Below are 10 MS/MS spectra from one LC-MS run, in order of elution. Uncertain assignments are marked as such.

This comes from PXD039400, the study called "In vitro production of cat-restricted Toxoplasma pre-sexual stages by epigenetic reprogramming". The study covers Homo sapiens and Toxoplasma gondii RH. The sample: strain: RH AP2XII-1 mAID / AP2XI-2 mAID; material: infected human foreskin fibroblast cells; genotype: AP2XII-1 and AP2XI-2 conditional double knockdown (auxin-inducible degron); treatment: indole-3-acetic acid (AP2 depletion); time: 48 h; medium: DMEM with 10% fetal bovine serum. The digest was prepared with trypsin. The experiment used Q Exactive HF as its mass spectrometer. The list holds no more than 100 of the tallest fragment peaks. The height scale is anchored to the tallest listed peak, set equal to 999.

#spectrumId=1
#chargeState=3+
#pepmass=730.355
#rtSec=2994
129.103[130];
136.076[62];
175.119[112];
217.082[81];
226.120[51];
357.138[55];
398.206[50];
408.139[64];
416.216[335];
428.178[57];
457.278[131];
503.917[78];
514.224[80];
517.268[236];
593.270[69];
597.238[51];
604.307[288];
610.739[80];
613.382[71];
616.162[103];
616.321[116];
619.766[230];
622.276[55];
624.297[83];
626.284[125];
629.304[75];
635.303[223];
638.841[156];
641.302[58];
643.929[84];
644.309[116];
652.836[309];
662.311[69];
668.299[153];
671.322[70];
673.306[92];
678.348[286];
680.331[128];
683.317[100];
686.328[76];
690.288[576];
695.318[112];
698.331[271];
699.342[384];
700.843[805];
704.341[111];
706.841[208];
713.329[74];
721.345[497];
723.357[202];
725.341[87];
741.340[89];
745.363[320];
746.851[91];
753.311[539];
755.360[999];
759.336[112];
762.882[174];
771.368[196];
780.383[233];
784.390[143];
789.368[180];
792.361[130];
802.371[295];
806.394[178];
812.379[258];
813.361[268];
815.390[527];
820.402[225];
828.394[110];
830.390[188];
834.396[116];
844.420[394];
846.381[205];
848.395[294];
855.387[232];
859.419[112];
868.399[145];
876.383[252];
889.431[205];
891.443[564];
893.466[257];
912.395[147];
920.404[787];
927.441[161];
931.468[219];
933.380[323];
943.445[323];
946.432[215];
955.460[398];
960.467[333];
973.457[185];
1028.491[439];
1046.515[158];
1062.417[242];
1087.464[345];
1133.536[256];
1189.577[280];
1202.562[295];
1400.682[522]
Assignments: 129.103: y1-H2O, 217.082: b2, 357.138: b4-H2O, 428.178: b5-H2O, 593.270: y13-NH3++, 700.843: y15++, 721.345: y8, 725.341: b16-H2O++, 771.368: y17-NH3++, 806.394: y18-H2O++, 815.390: y18++, 820.402: y9, 828.394: b18++, 891.443: y10, 927.441: b20-NH3++, 955.460: b21-H2O++, 1202.562: y13, 1400.682: y15
Suggested sequence: TDASALAGTPTSSHAVTSNTGGGK picked at isotope +1
Match confidence: fairly confident, 90%
Next best: none in contention
Chemical formula: C88H146N28O37
Bond coverage: 8 of 23

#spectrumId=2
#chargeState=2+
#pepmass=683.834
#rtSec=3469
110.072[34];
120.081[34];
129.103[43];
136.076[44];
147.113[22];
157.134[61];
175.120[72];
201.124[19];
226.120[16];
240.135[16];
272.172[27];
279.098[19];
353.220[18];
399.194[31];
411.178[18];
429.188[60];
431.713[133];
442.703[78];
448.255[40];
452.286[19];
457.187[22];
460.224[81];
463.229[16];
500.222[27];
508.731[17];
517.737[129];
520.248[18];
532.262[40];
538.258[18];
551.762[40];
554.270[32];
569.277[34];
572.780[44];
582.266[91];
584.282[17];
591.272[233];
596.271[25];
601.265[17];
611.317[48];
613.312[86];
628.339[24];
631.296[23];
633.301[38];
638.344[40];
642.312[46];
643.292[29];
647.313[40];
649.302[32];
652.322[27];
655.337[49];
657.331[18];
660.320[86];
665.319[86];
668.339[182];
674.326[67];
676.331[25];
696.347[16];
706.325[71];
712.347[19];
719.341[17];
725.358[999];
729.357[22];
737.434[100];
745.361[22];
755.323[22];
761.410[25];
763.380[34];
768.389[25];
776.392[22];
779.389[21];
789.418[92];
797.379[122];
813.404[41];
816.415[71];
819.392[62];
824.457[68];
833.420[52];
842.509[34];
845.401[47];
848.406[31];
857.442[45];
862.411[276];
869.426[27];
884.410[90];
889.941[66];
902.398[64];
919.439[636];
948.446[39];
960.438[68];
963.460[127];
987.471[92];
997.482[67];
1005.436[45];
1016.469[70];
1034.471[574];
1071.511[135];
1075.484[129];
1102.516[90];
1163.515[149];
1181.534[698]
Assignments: 110.072: imm H, 120.081: imm F, 136.076: imm Y, 157.134: a2, 175.120: y1, 431.713: y8++, 448.255: y4, 457.187: int FDGH, 460.224: y9++, 508.731: y10-H2O++, 517.737: y10++, 582.266: y11-H2O++, 591.272: y11++, 596.271: b12++, 611.317: y5, 668.339: y6, 674.326: precursor-H2O++, 725.358: y7, 845.401: y8-NH3, 862.411: y8, 919.439: y9, 1005.436: b10, 1034.471: y10, 1163.515: y11-H2O, 1181.534: y11
Suggested sequence: AIFDGHGGYSVSR picked at isotope +1
Match confidence: confident, 99%
Next best: none in contention
Chemical formula: C60H88N18O19
Bond coverage: 10 of 12
Organism: Toxoplasma gondii

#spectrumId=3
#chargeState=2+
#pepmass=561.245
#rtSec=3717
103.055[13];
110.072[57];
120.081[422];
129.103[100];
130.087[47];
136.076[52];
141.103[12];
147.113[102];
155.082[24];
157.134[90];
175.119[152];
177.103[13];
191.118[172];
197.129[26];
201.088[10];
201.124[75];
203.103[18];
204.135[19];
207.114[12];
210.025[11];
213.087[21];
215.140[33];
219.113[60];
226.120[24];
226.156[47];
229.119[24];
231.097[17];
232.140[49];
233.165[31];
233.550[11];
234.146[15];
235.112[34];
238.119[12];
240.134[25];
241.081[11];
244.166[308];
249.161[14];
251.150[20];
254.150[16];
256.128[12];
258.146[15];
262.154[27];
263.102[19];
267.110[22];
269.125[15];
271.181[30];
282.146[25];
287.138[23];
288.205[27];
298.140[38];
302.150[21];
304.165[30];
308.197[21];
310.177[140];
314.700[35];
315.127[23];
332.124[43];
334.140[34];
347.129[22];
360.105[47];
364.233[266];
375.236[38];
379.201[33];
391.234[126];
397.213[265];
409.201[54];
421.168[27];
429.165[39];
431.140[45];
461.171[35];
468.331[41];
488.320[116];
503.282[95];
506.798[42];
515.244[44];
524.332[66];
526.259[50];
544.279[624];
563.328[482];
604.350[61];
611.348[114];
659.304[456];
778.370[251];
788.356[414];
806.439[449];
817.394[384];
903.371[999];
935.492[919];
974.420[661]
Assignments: 120.081: imm F, 129.103: y1-H2O, 130.087: y1-NH3, 136.076: imm Y, 147.113: y1, 191.118: a2, 219.113: b2, 263.102: int N[Deamidated]F, 310.177: y2, 334.140: b3, 360.105: int DEN[Deamidated], 379.201: y3-H2O, 397.213: y3, 431.140: int ADEN[Deamidated], 526.259: y4-H2O, 544.279: y4, 659.304: y5, 788.356: y6, 903.371: y7, 974.420: y8
Suggested sequence: FADEN[Deamidated]FSYK
Match confidence: confident, 99%
Next best: none in contention
Chemical formula: C52H68N10O18
Bond coverage: 8 of 8
Organism: Toxoplasma gondii

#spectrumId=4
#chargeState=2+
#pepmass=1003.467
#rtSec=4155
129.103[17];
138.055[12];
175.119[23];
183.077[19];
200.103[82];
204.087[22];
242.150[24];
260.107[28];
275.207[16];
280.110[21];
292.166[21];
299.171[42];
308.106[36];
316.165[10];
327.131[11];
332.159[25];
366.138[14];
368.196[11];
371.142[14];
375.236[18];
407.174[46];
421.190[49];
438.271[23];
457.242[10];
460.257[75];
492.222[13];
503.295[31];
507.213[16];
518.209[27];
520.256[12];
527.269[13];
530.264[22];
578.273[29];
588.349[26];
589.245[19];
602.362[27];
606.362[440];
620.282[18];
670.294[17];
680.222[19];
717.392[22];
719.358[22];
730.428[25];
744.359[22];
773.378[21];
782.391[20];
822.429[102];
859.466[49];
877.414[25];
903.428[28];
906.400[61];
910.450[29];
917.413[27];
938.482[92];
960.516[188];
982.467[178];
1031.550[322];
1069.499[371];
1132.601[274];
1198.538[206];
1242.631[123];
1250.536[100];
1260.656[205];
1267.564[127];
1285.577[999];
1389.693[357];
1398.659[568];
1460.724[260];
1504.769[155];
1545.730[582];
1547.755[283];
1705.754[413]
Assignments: 129.103: y1-H2O, 183.077: b2-NH3, 200.103: b2, 260.107: int VC[Carbamidomethyl], 275.207: y2, 280.110: int C[Carbamidomethyl]F-CO, 292.166: int YK, 299.171: b3, 308.106: int C[Carbamidomethyl]F, 332.159: int PAY, 407.174: int VC[Carbamidomethyl]F, 421.190: int C[Carbamidomethyl]FL, 438.271: y3, 460.257: int PAYK, 520.256: int VC[Carbamidomethyl]FL, 589.245: b5-NH3, 606.362: y5, 717.392: y6-H2O, 719.358: b6, 822.429: y7, 917.413: b8-H2O, 982.467: y8, 1069.499: y9, 1198.538: y10, 1267.564: y11-H2O, 1285.577: y11, 1398.659: y12, 1545.730: y13, 1705.754: y14
Suggested sequence: AQVC[Carbamidomethyl]FLSESC[Carbamidomethyl]SEPAYKK picked at isotope +2
Match confidence: confident, 99%
Next best: none in contention
Chemical formula: C86H134N22O29S2
Bond coverage: 12 of 16
Organism: Toxoplasma gondii

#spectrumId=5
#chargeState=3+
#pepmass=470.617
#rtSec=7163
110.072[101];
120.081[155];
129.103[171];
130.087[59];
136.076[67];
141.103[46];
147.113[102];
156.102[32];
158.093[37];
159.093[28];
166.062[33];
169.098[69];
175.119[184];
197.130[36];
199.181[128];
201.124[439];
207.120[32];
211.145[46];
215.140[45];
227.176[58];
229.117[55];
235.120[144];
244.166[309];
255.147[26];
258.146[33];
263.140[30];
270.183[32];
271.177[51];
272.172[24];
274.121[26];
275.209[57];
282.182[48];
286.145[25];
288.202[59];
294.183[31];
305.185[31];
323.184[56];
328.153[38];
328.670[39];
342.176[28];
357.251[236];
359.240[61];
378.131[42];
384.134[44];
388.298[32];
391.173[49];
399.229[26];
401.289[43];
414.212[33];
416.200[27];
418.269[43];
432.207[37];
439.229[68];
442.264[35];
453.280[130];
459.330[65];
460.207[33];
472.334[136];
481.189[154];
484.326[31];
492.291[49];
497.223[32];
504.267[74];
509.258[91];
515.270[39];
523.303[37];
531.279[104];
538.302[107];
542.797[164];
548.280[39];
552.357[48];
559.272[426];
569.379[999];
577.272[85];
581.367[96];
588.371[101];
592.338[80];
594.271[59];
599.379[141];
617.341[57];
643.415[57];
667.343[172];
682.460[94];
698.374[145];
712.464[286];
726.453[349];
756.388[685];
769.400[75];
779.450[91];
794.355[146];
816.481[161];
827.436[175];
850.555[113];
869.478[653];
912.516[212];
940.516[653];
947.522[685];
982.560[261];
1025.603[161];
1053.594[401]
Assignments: 110.072: imm H, 158.093: y1-NH3, 175.119: y1, 271.177: y2-NH3, 288.202: y2, 328.153: b3-H2O, 328.670: b7++, 401.289: y3, 460.207: b5, 531.279: a6, 552.357: y5-NH3, 559.272: b6, 569.379: y5, 682.460: y6, 850.555: y8
Suggested sequence: HAHGGVPALPALLR picked at isotope +1
Match confidence: fairly confident, 90%
Next best: none in contention
Chemical formula: C64H105N21O15
Bond coverage: 8 of 13
Organism: Toxoplasma gondii

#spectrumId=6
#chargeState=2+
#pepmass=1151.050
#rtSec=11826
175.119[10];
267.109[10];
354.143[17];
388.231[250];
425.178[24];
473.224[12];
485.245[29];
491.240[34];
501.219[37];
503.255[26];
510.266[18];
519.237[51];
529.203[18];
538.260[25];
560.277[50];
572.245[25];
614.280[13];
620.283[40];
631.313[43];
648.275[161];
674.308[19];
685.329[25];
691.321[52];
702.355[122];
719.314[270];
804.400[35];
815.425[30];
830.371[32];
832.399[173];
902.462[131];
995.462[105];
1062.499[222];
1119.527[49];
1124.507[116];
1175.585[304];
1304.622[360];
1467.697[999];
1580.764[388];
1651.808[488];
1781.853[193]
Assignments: none made
Suggested sequence: no reliable match

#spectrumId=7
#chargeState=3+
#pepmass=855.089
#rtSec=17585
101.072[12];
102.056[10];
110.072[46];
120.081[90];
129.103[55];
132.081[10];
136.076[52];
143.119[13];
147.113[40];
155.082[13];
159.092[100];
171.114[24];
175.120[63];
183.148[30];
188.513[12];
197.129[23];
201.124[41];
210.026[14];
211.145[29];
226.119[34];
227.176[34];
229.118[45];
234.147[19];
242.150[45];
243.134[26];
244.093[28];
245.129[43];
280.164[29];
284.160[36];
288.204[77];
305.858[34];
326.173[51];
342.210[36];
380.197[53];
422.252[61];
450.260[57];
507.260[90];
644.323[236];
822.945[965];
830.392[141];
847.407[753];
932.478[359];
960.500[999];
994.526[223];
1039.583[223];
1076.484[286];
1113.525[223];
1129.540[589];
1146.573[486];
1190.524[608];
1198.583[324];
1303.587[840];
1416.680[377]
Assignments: 110.072: imm H, 129.103: y1-H2O, 147.113: y1, 159.092: imm W, 201.124: int LS, 227.176: int LL, 229.118: int LD, 234.147: y2, 245.129: y4-H2O++, 507.260: y4, 644.323: y5, 830.392: y6, 847.407: b8, 960.500: b9, 1129.540: b10-NH3, 1146.573: b10, 1190.524: y9, 1303.587: y10, 1416.680: y11
Suggested sequence: VVNHPDANLWLLDNMWHC[Carbamidomethyl]LSK picked at isotope +1
Match confidence: confident, 99%
Next best: none in contention
Chemical formula: C115H172N32O31S2
Bond coverage: 10 of 20
Organism: Toxoplasma gondii

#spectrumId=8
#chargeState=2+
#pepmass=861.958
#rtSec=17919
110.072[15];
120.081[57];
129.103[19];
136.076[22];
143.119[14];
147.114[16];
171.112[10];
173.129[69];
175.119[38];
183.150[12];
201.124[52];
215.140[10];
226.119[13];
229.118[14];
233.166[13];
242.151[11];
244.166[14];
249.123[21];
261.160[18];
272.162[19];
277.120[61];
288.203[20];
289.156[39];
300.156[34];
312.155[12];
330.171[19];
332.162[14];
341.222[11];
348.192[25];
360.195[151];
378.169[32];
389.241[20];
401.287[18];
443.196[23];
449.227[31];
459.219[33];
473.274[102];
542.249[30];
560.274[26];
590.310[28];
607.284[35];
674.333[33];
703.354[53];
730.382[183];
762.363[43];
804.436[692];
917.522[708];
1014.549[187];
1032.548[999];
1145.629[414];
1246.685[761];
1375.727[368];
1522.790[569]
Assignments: 120.081: imm F, 143.119: int IG-CO, 171.112: int IG, 173.129: a2, 175.119: y1, 201.124: b2, 215.140: int TL, 229.118: int LD, 242.151: int QL, 249.123: int FE-CO, 277.120: int FE, 288.203: y2, 348.192: b3, 378.169: int FET, 401.287: y3, 459.219: b4-H2O, 560.274: b5-H2O, 730.382: y5-NH3, 804.436: y6, 917.522: y7, 1014.549: y8-H2O, 1032.548: y8, 1145.629: y9, 1246.685: y10, 1375.727: y11, 1522.790: y12
Suggested sequence: TVFETLDIGW[Dioxidation]QLLR
Match confidence: fairly confident, 85%
Next best: none in contention
Chemical formula: C79H123N19O24
Bond coverage: 10 of 13
Organism: Homo sapiens

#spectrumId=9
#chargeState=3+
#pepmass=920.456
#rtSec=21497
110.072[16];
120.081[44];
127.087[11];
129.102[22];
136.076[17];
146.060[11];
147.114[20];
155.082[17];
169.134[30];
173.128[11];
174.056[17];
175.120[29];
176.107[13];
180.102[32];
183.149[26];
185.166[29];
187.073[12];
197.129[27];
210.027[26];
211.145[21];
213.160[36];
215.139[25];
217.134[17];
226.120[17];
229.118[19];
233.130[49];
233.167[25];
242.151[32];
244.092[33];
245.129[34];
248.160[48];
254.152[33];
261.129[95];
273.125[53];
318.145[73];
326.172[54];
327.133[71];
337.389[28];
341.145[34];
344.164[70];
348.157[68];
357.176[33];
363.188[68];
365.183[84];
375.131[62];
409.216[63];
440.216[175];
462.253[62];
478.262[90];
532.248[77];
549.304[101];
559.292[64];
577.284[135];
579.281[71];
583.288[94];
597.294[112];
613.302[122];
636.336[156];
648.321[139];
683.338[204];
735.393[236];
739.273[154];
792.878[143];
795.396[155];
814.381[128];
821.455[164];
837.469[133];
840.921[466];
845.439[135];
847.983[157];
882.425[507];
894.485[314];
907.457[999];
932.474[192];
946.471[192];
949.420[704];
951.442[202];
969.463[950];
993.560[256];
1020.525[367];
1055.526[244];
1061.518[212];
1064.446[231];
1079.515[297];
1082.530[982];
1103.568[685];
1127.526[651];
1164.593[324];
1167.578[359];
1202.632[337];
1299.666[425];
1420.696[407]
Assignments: 120.081: imm F, 129.102: y1-H2O, 136.076: imm Y, 147.114: y1, 254.152: int GPV, 318.145: int PYG, 327.133: int PDN, 344.164: int PVM[Oxidation], 348.157: y2-NH3, 365.183: y2, 440.216: int PDNL, 478.262: y3, 549.304: y4, 636.336: y5, 735.393: y6, 840.921: y15++, 907.457: y8, 1020.525: y9, 1061.518: b9-H2O, 1079.515: b9, 1103.568: y10-CH4SO, 1167.578: y10, 1420.696: y13
Suggested sequence: FTPDNLFLMPYGPVM[Oxidation]LGDVSALW[Dioxidation]K
Match confidence: tentative, 40%
Next best: none in contention

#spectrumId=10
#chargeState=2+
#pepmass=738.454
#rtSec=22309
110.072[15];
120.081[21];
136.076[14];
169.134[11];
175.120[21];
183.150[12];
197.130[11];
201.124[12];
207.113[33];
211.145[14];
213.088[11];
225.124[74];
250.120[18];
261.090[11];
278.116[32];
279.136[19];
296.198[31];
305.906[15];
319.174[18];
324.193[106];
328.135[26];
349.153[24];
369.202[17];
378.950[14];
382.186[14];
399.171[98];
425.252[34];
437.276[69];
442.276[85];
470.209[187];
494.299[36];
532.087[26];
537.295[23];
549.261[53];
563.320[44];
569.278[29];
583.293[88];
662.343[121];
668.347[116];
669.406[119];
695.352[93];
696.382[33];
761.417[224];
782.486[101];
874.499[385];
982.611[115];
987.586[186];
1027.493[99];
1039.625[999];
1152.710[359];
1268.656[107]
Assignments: 175.120: y1, 183.150: int LP-CO, 197.130: a2, 201.124: int SL, 207.113: b2-H2O, 211.145: int LP, 225.124: b2, 296.198: a3, 324.193: b3, 425.252: y4-NH3, 437.276: b4, 442.276: y4, 494.299: b5, 563.320: b6-H2O, 669.406: y6, 782.486: y7, 982.611: y9, 1039.625: y10, 1152.710: y11
Suggested sequence: [Formyl]-VPVLGSLLNLPGIR
Match confidence: fairly confident, 85%
Next best: none in contention
Chemical formula: C68H118N18O18
Bond coverage: 8 of 13
Organism: Homo sapiens